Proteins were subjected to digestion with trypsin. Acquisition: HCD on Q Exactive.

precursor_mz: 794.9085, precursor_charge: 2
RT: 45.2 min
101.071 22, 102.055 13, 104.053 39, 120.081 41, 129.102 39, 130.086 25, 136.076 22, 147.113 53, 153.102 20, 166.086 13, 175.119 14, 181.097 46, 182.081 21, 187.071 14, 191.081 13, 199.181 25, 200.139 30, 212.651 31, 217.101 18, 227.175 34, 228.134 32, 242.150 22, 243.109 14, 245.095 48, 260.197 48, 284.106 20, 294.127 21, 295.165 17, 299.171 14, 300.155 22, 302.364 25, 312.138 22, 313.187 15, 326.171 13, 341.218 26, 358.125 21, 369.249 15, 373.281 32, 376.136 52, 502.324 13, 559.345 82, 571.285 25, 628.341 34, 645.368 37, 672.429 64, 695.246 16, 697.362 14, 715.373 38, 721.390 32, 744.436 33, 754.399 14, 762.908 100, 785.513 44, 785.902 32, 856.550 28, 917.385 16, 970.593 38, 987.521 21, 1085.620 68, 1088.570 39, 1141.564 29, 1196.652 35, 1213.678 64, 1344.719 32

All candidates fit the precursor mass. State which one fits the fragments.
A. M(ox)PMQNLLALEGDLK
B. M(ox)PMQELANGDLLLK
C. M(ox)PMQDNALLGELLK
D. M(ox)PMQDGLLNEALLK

C

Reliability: high, 99%
Fragment ions: parent-CH4SO²⁺ 762.908; y5 559.345; y10 1085.620; y6 672.429; y11 1213.678; y1 147.113; b3 376.136; y2 260.197; b2 245.095; b2-CH4SO 181.097; y7 785.513; imm(M) 104.053; y1-H2O 129.102; y9 970.593; y11-NH3 1196.652; internal LL 227.175; y3 373.281; parent-H2O²⁺ 785.902; y12 1344.719; y13²⁺ 721.390; y8 856.550; y1-NH3 130.086; internal LL-CO 199.181; imm(Q) 101.071; internal LGE 300.155; b3-CH4SO 312.138; b3-H2O 358.125; a2 217.101; b8 917.385; internal GE 187.071; internal NAL 299.171; imm(E) 102.055; y4 502.324